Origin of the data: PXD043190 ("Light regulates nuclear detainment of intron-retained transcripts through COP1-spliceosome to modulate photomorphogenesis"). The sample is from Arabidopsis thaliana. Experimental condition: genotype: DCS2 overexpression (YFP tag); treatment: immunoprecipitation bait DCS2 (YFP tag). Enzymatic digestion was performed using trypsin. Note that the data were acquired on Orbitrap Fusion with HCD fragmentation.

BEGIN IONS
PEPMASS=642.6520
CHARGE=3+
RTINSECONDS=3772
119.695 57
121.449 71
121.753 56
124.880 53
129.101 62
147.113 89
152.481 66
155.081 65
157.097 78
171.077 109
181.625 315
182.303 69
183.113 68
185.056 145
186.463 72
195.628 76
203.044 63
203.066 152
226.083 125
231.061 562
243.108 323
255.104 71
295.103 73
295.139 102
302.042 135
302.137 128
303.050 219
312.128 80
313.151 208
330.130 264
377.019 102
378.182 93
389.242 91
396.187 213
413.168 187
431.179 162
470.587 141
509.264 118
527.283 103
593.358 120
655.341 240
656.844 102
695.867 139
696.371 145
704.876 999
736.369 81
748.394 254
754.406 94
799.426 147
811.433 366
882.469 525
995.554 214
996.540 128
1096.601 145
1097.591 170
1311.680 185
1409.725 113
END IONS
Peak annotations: y1-H2O (129.101); y1 (147.113); int(PG) (155.081); int(GV) (157.097); a2 (203.066); b2 (231.061); a3 (302.137); int(PGGT) (313.151); b3 (330.130); y3 (389.242); b4-H2O (413.168); b4 (431.179); int(PGGTTI) (527.283); y5 (655.341); y14-H2O²⁺ (695.867); y14-H2O²⁺+i (696.371); y14²⁺ (704.876); y15²⁺ (748.394); y6 (754.406); y7 (811.433); y8 (882.469); y9 (995.554); y10 (1096.601)
Best candidate: DDVTSPGGTTIAGVHELEK (0.50); else DDVTSPGGTTIAGVHEIEK (0.50)
Leucine and isoleucine cannot be told apart here.
Neutral mass: 1924.934 Da